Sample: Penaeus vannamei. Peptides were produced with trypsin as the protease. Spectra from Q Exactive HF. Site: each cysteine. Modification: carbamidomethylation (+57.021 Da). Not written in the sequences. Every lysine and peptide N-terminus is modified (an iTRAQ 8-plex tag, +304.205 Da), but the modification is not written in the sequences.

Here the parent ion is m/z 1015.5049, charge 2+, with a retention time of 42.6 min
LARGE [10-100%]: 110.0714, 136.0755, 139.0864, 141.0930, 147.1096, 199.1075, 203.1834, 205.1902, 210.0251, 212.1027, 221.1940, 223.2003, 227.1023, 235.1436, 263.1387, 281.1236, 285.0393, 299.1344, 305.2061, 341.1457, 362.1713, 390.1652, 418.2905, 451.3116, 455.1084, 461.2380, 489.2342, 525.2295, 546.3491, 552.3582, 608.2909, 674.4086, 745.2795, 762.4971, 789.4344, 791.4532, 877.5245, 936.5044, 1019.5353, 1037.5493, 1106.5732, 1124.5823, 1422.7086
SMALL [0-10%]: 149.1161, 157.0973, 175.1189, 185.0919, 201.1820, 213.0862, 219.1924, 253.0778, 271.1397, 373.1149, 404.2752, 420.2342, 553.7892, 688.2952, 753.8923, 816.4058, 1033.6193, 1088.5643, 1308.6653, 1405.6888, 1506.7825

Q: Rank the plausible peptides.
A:
* IQQDFTSPSNPEYVT - near certain, 99%

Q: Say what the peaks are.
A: y5 = 608.2909, b1 = 418.2905, b2 = 546.3491, b3 = 674.4086, b4 = 789.4344, b5 = 936.5044, b6 = 1037.5493, b7 = 1124.5823, b9 = 1308.6653, b10 = 1422.7086, b6-H2O = 1019.5353, b7-H2O = 1106.5732, b10-NH3 = 1405.6888, int. PSN-H2O = 281.1236, int. PSN = 299.1344, int. NPE = 341.1457, int. PEY = 390.1652, int. PEYV = 489.2342, int. PSNPE = 525.2295, imm. Y = 136.0755

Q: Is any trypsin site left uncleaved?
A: Missed sites: 0.

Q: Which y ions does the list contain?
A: y5.